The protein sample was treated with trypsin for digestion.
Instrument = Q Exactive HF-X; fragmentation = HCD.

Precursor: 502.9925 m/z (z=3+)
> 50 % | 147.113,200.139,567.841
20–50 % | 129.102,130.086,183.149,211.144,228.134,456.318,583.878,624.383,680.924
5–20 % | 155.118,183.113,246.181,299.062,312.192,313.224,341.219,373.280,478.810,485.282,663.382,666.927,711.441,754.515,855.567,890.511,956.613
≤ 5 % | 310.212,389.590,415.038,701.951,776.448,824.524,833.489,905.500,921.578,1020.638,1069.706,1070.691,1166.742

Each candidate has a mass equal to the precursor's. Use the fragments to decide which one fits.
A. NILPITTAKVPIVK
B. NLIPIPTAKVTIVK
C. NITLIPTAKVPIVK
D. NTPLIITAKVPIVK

A, peptide NILPITTAKVPIVK.

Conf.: 99%
Peak labels:
| m/z | ion |
|---|---|
| 147.113 | y1 +K |
| 246.181 | y2 +V |
| 456.318 | y4 +PI |
| 754.515 | y7 +AKV |
| 855.567 | y8 +T |
| 956.613 | y9 +T |
| 478.810 | y9^2 |
| 1069.706 | y10 +I |
| 1166.742 | y11 +P |
| 583.878 | y11^2 |
| 389.590 | y11^3 |
| 228.134 | b2 +NI |
| 341.219 | b3 +L |
| 129.102 | y1-H2O |
| 130.086 | y1-NH3 |
| 200.139 | a2 |
| 313.224 | a3 |
| 183.149 | int(LP-CO) |
| 211.144 | int(LP) |
| 310.212 | int(VPI) |
| 312.192 | int(PIT) |